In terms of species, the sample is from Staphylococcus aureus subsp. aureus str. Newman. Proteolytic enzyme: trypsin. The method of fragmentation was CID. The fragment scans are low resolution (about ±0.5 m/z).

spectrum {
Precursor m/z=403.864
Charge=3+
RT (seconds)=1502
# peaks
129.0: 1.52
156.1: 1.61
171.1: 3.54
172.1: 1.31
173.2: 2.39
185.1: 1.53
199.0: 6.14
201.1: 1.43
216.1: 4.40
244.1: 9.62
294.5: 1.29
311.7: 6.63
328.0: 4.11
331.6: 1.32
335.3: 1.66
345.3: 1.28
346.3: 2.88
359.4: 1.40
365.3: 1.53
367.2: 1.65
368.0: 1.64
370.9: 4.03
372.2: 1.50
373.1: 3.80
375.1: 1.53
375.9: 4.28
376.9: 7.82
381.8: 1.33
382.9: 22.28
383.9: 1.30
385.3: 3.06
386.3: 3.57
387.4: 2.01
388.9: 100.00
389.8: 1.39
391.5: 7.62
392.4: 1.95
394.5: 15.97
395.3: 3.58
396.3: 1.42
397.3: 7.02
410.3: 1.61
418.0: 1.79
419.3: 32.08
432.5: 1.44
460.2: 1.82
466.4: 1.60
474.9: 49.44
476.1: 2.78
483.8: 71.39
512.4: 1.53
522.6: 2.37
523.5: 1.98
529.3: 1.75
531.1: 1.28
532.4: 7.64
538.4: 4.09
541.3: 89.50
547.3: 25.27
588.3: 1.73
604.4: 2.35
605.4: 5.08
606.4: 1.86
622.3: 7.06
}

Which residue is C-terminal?
The residue is lysine (K).

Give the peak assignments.
  541.3 y9++
  483.8 y8++
  474.9 y8-H2O++ or y4
  419.3 y7++
  244.1 b2
  622.3 y5
  311.7 y5++
  216.1 a2
  375.9 y6++
  373.1 b3
  346.3 y3

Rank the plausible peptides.
(+57.02)-ADESKFEQAK
Confidence: fairly confident

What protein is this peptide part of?
UPF0337 protein SAV0840 (SAV0840, Q99VG5), residues 2 to 11.